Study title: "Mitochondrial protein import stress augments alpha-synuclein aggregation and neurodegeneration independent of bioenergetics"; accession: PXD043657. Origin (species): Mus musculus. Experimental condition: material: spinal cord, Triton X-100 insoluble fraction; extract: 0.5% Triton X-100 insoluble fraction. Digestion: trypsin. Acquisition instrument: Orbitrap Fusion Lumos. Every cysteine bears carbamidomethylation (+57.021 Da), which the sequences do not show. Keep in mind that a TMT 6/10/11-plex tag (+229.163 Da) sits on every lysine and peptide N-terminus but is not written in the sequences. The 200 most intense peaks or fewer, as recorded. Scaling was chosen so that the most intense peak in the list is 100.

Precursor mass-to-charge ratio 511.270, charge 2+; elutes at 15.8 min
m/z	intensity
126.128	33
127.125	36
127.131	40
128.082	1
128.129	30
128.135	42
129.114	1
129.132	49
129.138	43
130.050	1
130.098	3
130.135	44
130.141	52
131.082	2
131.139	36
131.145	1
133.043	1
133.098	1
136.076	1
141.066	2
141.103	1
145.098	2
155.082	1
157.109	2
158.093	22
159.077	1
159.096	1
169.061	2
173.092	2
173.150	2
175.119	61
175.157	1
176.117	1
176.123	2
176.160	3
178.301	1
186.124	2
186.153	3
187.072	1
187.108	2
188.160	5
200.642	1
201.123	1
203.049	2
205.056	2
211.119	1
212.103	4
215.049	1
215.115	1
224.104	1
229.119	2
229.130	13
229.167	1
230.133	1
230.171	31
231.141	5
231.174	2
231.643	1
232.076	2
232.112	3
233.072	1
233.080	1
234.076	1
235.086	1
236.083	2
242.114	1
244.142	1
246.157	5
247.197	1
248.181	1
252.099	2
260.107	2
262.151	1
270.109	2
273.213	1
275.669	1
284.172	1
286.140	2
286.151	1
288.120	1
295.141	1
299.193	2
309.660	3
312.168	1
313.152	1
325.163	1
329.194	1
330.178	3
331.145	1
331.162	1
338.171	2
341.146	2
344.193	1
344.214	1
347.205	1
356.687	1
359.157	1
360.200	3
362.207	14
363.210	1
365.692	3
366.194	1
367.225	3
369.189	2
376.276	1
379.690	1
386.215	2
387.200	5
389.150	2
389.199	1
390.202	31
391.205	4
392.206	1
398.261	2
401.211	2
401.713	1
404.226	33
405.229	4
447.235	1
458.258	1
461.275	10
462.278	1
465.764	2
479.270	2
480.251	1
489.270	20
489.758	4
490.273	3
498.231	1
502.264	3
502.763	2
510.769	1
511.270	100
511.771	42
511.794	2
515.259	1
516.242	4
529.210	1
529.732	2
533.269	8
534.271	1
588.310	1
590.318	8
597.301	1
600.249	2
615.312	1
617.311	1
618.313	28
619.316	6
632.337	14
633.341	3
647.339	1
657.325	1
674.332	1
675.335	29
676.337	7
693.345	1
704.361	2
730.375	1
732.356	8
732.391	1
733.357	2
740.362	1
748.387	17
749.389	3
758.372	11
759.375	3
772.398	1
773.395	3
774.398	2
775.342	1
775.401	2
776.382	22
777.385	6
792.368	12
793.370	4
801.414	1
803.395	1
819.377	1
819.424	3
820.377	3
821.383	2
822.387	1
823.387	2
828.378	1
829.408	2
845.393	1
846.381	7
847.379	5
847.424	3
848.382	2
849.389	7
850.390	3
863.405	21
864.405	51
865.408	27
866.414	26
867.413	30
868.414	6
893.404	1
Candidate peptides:
1. CVEGTAR (confidence 99%)
PTMs: only the fixed ones
Elemental formula: C38[13C]4H73N12[15N]O14S
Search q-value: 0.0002
Stretches of unproven order: none
Peak annotations: y1 (175.119); y2 (246.157); y3 (347.205); y4 (404.226); y5 (533.269); y6 (632.337); b1 (390.202); b2 (489.270); b3 (618.313); b4 (675.335); b5 (776.382); b6 (847.424); y1-H2O (157.109); y1-NH3 (158.093); y2-NH3 (229.130); y3-H2O (329.194); y3-NH3 (330.178); y4-H2O (386.215); y4-NH3 (387.200); y5-H2O (515.259); y5-NH3 (516.242); y6-NH3 (615.312); b4-H2O (657.325); b5-H2O (758.372); b6-H2O (829.408); a1 (362.207); a2 (461.275); a3 (590.318); a4 (647.339); a5 (748.387); a6 (819.424); prec-H2O++ (502.264); prec++ (511.270); int. GT-CO (131.082); int. GT-H2O (141.066); int. TA-CO (145.098); int. TA-H2O (155.082); int. GT (159.077); int. EG-H2O (169.061); int. TA (173.092); int. EG (187.072); int. VE-CO (201.123); int. VE (229.119); int. EGT-H2O (270.109); int. VEG (286.140); int. EGT (288.120); int. EGTA (359.157); imm. R (129.114); imm. C(cam) (133.043); whole tag (230.171); reporter (126.128); reporter (127.125); reporter (127.131); reporter (128.129); reporter (128.135); reporter (129.132); reporter (129.138); reporter (130.135); reporter (130.141); reporter (131.139); reporter (131.145); y1-NH3 isotope (159.096); y1 isotope (176.123); y2-NH3 isotope (230.133); whole tag isotope (231.174); a1 isotope (363.210); b1 isotope (391.205); b1 2nd isotope (392.206); y4 isotope (405.229); a2 isotope (462.278); b2 isotope (490.273); prec-H2O++ isotope (502.763); prec++ isotope (511.771); y5 isotope (534.271); b3 isotope (619.316); y6 isotope (633.341); b4 isotope (676.337); a5 isotope (749.389); b5-H2O isotope (759.375); b5 isotope (777.385)